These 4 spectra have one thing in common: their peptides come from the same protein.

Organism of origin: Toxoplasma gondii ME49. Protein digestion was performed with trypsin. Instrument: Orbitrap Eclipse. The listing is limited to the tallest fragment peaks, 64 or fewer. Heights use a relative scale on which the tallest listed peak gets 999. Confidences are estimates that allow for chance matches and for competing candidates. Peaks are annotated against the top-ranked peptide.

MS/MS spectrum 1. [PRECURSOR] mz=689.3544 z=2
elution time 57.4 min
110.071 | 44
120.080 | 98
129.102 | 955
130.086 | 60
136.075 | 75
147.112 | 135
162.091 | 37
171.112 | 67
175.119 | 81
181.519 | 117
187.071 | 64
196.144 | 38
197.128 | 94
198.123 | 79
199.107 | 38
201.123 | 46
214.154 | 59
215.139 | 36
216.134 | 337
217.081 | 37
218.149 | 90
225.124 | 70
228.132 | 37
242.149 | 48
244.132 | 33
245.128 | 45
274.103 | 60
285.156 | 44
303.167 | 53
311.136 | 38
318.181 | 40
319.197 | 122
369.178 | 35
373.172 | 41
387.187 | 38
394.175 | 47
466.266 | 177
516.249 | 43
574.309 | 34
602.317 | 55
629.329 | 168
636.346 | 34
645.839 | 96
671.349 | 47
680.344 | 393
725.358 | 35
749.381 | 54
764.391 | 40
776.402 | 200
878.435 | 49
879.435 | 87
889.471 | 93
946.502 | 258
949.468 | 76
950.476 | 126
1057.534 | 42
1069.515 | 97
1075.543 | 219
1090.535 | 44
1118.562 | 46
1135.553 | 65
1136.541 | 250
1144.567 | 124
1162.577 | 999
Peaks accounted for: imm F = 120.080, y1-H2O+ = 129.102, y1-NH3+ = 130.086, imm Y = 136.075, y1+ = 147.112, internal GL = 171.112, internal EG = 187.071, b2-H2O+ = 198.123, b2-NH3+ = 199.107, y2-NH3+ = 201.123, b2+ = 216.134, internal SE = 217.081, y2+ = 218.149, internal SEG = 274.103, b3-H2O+ = 285.156, b3+ = 303.167, internal FY = 311.136, internal GLF = 318.181, y3+ = 319.197, internal SEGL = 387.187, y4+ = 466.266, b6+ = 602.317, y5+ = 629.329, y11++ = 645.839, p-H2O++ = 680.344, b7+ = 749.381, y6+ = 776.402, y7+ = 889.471, y8+ = 946.502, y9-H2O+ = 1057.534, y9+ = 1075.543, y10-H2O+ = 1144.567, y10+ = 1162.577
Proposed sequence: SKSEGLFYFTAK
Est. probability: 0.99

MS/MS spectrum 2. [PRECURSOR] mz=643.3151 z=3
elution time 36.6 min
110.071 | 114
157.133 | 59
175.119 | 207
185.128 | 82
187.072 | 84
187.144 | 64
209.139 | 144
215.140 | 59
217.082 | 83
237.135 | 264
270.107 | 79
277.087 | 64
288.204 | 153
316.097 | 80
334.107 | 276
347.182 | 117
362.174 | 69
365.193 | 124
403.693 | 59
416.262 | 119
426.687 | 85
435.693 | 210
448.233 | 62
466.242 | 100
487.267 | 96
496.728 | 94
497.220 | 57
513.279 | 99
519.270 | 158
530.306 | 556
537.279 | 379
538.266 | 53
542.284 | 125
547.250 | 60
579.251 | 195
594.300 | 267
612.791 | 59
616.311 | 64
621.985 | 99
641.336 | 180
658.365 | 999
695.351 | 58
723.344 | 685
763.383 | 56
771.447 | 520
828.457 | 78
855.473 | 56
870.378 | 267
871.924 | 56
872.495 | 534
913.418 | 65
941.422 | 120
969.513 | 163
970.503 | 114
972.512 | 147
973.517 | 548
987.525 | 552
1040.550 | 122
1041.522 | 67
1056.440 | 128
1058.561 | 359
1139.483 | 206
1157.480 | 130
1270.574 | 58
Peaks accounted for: imm H = 110.071, y1+ = 175.119, internal GE = 187.072, internal TL-CO = 187.144, a2+ = 209.139, internal TL = 215.140, internal DT = 217.082, b2+ = 237.135, internal EM[Oxidation] = 277.087, y2+ = 288.204, internal GEM[Oxidation]-H2O = 316.097, internal GEM[Oxidation] = 334.107, b3-H2O+ = 347.182, b7++ = 362.174, b3+ = 365.193, y3+ = 416.262, b8-H2O++ = 426.687, b8++ = 435.693, b4-H2O+ = 448.233, b4+ = 466.242, y4-NH3+ = 513.279, b5-H2O+ = 519.270, y4+ = 530.306, b5+ = 537.279, b11++ = 579.251, b6+ = 594.300, p-CH4SO+++ = 621.985, y5-NH3+ = 641.336, y5+ = 658.365, a7+ = 695.351, b7+ = 723.344, y6+ = 771.447, y7-NH3+ = 855.473, b8+ = 870.378, y7+ = 872.495, a9+ = 913.418, b9+ = 941.422, y8-H2O+ = 969.513, y8-NH3+ = 970.503, y8+ = 987.525, y9-H2O+ = 1040.550, b10+ = 1056.440, y9+ = 1058.561, b11-H2O+ = 1139.483, b11+ = 1157.480, b12+ = 1270.574
Proposed sequence: HVQTAGEM[Oxidation]ADTLQNQLR
Est. probability: 0.99

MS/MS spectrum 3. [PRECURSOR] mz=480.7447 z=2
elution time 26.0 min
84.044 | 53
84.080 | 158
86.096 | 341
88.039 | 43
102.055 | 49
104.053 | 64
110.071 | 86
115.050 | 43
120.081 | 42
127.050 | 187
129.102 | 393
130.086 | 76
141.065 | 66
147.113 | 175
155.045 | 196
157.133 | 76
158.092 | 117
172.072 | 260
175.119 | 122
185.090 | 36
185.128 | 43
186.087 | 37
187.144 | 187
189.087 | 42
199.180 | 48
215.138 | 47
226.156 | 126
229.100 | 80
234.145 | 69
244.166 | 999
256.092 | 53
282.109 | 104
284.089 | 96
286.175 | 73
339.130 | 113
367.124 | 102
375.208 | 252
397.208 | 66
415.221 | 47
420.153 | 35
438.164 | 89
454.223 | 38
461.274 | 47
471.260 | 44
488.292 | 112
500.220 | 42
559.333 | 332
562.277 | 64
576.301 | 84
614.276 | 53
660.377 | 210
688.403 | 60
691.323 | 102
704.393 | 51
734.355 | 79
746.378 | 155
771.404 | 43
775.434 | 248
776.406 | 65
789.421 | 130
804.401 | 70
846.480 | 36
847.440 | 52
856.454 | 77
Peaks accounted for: imm E-H2O = 84.044, imm K-NH3 = 84.080, imm L/I = 86.096, imm E = 102.055, imm M = 104.053, y1-H2O+ = 129.102, y1-NH3+ = 130.086, y1+ = 147.113, b2-NH3+ = 155.045, internal AL-CO = 157.133, b2+ = 172.072, internal AL = 185.128, y2-H2O+ = 226.156, internal MP = 229.100, y2+ = 244.166, b3-NH3+ = 284.089, internal TAL = 286.175, y3+ = 375.208, internal ETAL = 415.221, y4-NH3+ = 471.260, y4+ = 488.292, y5+ = 559.333, y6+ = 660.377, y7-H2O+ = 771.404, y7+ = 789.421
Proposed sequence: GNETALMPK
Est. probability: 0.99

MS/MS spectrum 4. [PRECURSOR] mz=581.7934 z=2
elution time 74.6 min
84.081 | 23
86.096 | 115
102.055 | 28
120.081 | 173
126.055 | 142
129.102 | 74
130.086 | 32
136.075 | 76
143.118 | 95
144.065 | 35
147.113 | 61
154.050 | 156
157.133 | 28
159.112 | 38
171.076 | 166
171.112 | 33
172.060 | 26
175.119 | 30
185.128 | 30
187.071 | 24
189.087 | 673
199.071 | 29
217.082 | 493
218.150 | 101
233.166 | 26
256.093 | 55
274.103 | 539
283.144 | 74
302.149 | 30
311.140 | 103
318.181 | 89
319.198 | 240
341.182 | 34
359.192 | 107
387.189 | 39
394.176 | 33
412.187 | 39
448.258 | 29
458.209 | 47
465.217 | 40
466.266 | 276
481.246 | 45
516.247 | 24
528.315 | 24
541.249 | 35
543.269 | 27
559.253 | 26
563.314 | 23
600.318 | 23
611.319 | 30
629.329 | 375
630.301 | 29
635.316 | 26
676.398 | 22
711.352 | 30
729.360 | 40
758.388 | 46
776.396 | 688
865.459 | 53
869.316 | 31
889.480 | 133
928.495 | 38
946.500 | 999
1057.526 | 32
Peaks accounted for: imm K-NH3 = 84.081, imm L/I = 86.096, imm E = 102.055, imm F = 120.081, y1-H2O+ = 129.102, y1-NH3+ = 130.086, imm Y = 136.075, internal GL-CO = 143.118, y1+ = 147.113, internal GL = 171.112, internal EG = 187.071, a2+ = 189.087, b2-H2O+ = 199.071, b2+ = 217.082, y2+ = 218.150, b3-H2O+ = 256.093, b3+ = 274.103, internal FY-CO = 283.144, internal FY = 311.140, internal GLF = 318.181, y3+ = 319.198, a4+ = 359.192, b4+ = 387.189, internal YFT-H2O = 394.176, internal YFT = 412.187, y4-H2O+ = 448.258, internal FYF = 458.209, y4+ = 466.266, internal GLFY = 481.246, b5-H2O+ = 516.247, internal FYFT = 559.253, y5-H2O+ = 611.319, y5+ = 629.329, y6-H2O+ = 758.388, y6+ = 776.396, y7+ = 889.480, y8-H2O+ = 928.495, y8+ = 946.500, y9-H2O+ = 1057.526
Proposed sequence: SEGLFYFTAK
Est. probability: 0.99

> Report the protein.
Emp24/gp25L/p24 family protein (TGME49_310750, A0A125YIQ0).

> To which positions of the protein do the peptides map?
SKSEGLFYFTAK (479-490), SEGLFYFTAK (481-490), GNETALMPK (517-525), HVQTAGEMADTLQNQLR (526-542).

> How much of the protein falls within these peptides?
6% of the protein: 38 of 601 residues.